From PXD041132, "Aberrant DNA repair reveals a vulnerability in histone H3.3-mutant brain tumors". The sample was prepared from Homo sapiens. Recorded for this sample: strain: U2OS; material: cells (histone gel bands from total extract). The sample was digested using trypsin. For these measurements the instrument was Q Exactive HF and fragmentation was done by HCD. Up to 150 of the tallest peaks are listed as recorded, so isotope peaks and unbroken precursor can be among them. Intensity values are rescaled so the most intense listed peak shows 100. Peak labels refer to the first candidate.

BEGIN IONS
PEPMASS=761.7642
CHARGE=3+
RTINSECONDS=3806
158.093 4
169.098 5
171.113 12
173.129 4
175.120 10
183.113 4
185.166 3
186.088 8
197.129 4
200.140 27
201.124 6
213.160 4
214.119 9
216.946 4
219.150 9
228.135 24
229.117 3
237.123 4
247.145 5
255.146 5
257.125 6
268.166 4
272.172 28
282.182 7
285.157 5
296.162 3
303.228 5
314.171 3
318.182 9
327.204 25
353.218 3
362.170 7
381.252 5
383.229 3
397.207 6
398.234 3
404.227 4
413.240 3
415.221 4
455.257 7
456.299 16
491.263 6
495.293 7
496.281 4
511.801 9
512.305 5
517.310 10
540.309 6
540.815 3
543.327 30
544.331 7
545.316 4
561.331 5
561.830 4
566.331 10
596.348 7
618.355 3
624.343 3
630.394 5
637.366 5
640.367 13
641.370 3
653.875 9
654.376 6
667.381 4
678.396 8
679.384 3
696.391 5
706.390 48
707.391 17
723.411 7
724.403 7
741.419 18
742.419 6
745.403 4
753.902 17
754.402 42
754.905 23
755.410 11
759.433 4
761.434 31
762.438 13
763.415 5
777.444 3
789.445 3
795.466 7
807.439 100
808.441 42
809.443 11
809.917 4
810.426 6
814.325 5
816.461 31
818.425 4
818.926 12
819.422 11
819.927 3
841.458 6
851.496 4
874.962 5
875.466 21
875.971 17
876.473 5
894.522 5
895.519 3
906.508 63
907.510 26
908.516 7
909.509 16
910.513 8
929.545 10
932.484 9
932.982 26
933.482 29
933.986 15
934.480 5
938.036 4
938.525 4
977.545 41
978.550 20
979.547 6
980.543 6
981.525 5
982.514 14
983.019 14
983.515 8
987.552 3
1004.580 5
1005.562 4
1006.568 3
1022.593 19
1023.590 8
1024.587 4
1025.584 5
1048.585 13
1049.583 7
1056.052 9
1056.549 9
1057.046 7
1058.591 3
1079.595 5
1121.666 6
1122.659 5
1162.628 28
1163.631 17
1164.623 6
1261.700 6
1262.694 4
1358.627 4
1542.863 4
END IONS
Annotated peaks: 175.120 y1 +R, 272.172 y2 +P, 456.299 y3 +K(prop), 543.327 y4 +S, 706.390 y5 +Y, 807.439 y6 +T, 404.227 y6++, 906.508 y7 +V, 977.545 y8 +A, 1048.585 y9 +A, 1162.628 y10 +N, 1261.700 y11 +V, 723.411 y13++ +AL, 1542.863 y14 +P, 228.135 b2 +NL, 327.204 b3 +V, 640.367 b5 +EK(prop), 741.419 b6 +T, 909.509 b8 +PA, 455.257 b8++, 1022.593 b9 +L, 511.801 b9++, 1121.666 b10 +V, 561.331 b10++, 618.355 b11++ +N, 653.875 b12++ +A, 789.445 b15++ +AVT, 158.093 y1-NH3, 255.146 y2-NH3, 679.384 y12-NH3++, 1004.580 b9-H2O, 1005.562 b9-NH3, 200.140 a2, 169.098 internal PA, 171.113 internal AV, 173.129 internal VT-CO, 183.113 internal VT-H2O, 185.166 internal LV-CO, 186.088 internal NA, 201.124 internal VT, 213.160 internal LV, 214.119 internal VN, 229.117 internal VE, 257.125 internal NAA, 282.182 internal K(prop)P, 285.157 internal VNA, 296.162 internal EK(prop)-H2O, 314.171 internal EK(prop), 381.252 internal PALV, 383.229 internal K(prop)TP, 397.207 internal EK(prop)T-H2O, 413.240 internal VEK(prop), 415.221 internal EK(prop)T, 495.293 internal PALVN, 566.331 internal PALVNA, 512.305 b9++ M+1, 544.331 y4 M+1, 561.830 b10++ M+1, 641.370 b5 M+1, 654.376 b12++ M+1, 707.391 y5 M+1, 742.419 b6 M+1, 808.441 y6 M+1, 809.443 y6 M+2, 907.510 y7 M+1, 908.516 y7 M+2, 910.513 b8 M+1, 978.550 y8 M+1, 979.547 y8 M+2, 980.543 y8 M+3, 1006.568 b9-NH3 M+1, 1023.590 b9 M+1, 1024.587 b9 M+2, 1025.584 b9 M+3, 1049.583 y9 M+1, 1163.631 y10 M+1, 1262.694 y11 M+1
Likeliest peptide: NLVEK(prop)TPALVNAAVTYSK(prop)PR
Probability: 0.85
Other candidates: none
Modifications: propionylation on K5 and propionylation on K18
Chemical formula: C103H171N27O31
Precursor mass error: +3.2 ppm
Bond coverage: 17 of 19
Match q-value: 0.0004
Source protein: ATP synthase F(0) complex subunit g, mitochondrial (ATP5MG, O75964)
Location: 7-26
Neutral mass: 2282.271 Da